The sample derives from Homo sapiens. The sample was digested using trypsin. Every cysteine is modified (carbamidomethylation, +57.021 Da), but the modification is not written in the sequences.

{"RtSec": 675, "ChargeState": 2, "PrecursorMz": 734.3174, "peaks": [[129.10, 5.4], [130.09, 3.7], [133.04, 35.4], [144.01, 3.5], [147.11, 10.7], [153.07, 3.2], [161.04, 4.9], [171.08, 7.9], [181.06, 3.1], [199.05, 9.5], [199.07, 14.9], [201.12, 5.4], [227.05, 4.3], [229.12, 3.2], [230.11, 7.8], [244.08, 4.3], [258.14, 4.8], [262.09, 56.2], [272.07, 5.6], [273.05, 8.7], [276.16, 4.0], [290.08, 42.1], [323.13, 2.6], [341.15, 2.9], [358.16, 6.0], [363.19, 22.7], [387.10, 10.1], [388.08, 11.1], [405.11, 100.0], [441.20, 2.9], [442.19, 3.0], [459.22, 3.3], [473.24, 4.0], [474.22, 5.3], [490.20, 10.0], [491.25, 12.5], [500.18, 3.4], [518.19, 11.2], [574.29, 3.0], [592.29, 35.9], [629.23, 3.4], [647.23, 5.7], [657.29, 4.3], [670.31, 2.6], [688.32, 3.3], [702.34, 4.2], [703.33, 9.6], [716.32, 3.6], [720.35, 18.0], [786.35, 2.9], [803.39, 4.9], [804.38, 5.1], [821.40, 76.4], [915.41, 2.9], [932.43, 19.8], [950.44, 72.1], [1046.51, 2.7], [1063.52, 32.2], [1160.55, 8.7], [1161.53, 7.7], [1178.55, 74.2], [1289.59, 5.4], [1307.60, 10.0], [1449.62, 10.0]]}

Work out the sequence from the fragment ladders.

For the precursor at m/z 734.3174 in charge state 2+, the neutral mass is 1466.620 Da.

y ladder as read from the C-terminus, with water plus a proton (19.018) as the base:
y1 147.11: +128.09 = K
y2 276.16: +129.05 = E
y3 363.19: +87.03 = S
y4 491.25: +128.06 = Q
y5 592.29: +101.04 = T
y6 720.35: +128.06 = Q
y7 821.40: +101.05 = T
y8 950.44: +129.04 = E
y9 1063.52: +113.08 = L/I
y10 1178.55: +115.03 = D
y11 1307.60: +129.05 = E
Delta mass, final y ion to intact peptide (MH+): 160.03 = C(+57.02)

b-ion series, N-terminus onward, starting at 1.007 (a proton):
b2 290.08: +289.07 = a gap that fits C(+57.02) + E (order open)
b3 405.11: +115.03 = D
b4 518.19: +113.08 = L/I
b5 647.23: +129.04 = E

The matched peptide is CEDLETQTQSEK, calculated mass 1466.620 Da. Caveat: nothing in these steps tells L from I.

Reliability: secure, 99%
Ion assignments: {"129.10": "y1-H2O", "130.09": "y1-NH3", "133.04": "a1", "147.11": "y1", "201.12": "internal DL-CO", "229.12": "internal DL", "230.11": "internal TQ", "258.14": "y2-H2O", "262.09": "a2", "272.07": "b2-H2O", "276.16": "y2", "290.08": "b2", "358.16": "internal EDL", "363.19": "y3", "387.10": "b3-H2O", "405.11": "b3", "473.24": "y4-H2O", "474.22": "y4-NH3", "490.20": "a4", "491.25": "y4", "500.18": "b4-H2O", "518.19": "b4", "574.29": "y5-H2O", "592.29": "y5", "629.23": "b5-H2O", "647.23": "b5", "702.34": "y6-H2O", "703.33": "y6-NH3", "720.35": "y6", "803.39": "y7-H2O", "804.38": "y7-NH3", "821.40": "y7", "932.43": "y8-H2O", "950.44": "y8", "1046.51": "y9-NH3", "1063.52": "y9", "1160.55": "y10-H2O", "1161.53": "y10-NH3", "1178.55": "y10", "1289.59": "y11-H2O", "1307.60": "y11"}